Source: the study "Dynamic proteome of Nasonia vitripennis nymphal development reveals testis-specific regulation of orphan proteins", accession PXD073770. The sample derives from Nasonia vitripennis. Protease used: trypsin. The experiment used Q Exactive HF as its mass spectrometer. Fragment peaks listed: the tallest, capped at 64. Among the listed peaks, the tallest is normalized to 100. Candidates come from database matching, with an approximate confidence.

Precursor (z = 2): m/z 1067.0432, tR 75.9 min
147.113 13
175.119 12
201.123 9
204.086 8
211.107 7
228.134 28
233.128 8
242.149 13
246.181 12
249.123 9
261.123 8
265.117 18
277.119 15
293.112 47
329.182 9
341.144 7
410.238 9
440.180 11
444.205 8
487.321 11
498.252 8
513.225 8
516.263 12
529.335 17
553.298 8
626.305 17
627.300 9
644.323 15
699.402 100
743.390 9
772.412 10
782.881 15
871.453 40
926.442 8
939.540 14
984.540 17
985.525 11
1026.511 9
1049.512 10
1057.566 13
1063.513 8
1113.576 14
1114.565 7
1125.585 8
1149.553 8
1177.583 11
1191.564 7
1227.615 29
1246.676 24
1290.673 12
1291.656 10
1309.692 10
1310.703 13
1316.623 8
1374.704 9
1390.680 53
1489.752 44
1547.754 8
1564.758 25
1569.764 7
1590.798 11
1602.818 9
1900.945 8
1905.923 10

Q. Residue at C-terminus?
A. That is lysine (K).

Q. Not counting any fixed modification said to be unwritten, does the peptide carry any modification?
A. No, none to report.

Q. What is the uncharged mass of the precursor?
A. A neutral mass of 2132.072 Da follows from (m/z − 1.00728) × 2.

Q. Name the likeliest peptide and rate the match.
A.
- VQTDSIVYNEIGDPDQLVK [firm, 99%]

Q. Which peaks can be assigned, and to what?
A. 147.11: y1, 246.18: y2, 487.32: y4, 699.40: y6, 871.45: y8, 984.54: y9, 1113.58: y10, 1227.62: y11, 1390.68: y12, 1489.75: y13, 1602.82: y14, 1905.92: y17, 228.13: b2, 329.18: b3, 444.21: b4, 644.32: b6, 743.39: b7, 1149.55: b10, 211.11: b2-NH3, 513.23: b5-H2O, 626.31: b6-H2O, 627.30: b6-NH3, 201.12: SI internal, 242.15: QL internal, 341.14: PDQ internal, 553.30: PDQLV internal